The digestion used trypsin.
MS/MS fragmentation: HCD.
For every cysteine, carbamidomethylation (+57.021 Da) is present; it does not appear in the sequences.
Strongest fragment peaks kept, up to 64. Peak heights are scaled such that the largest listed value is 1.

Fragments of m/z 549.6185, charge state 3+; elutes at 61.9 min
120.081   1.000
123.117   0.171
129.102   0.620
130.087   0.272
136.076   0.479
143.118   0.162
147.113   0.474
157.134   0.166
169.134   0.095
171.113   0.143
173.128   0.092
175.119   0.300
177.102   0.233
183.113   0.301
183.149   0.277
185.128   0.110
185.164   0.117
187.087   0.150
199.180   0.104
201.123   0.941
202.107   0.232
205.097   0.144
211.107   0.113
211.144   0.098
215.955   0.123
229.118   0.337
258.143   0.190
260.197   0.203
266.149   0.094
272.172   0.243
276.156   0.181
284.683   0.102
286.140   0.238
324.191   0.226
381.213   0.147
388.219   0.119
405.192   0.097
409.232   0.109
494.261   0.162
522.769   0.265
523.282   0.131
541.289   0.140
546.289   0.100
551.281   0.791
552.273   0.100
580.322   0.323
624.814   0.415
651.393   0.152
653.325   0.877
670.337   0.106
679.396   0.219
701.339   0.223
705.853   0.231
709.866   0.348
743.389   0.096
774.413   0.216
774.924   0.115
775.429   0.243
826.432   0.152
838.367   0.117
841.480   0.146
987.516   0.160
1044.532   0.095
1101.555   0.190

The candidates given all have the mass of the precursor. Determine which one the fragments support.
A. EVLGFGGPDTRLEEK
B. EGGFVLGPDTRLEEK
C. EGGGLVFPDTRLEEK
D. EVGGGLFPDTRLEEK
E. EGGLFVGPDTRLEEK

Option: A; peptide: EVLGFGGPDTRLEEK.

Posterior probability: 99%
Annotated peaks:
- immonium F, 120.08
- a2, 201.12
- y12 2+, 653.33
- y10 2+, 551.28
- y1-H2O, 129.10
- y1, 147.11
- y11 2+, 624.81
- y13 2+, 709.87
- b2, 229.12
- y1-NH3, 130.09
- y9 2+, 522.77
- y6, 775.43
- internal GF-CO, 177.10
- b3-H2O, 324.19
- y10, 1101.56
- y2-H2O, 258.14
- y2, 276.16
- internal LG-CO, 143.12
- y8 2+, 494.26
- y8, 987.52
- b4-H2O, 381.21
- internal GF, 205.10
- internal LG, 171.11
- y6 2+, 388.22
- b2-H2O, 211.11
- b5, 546.29
- y9, 1044.53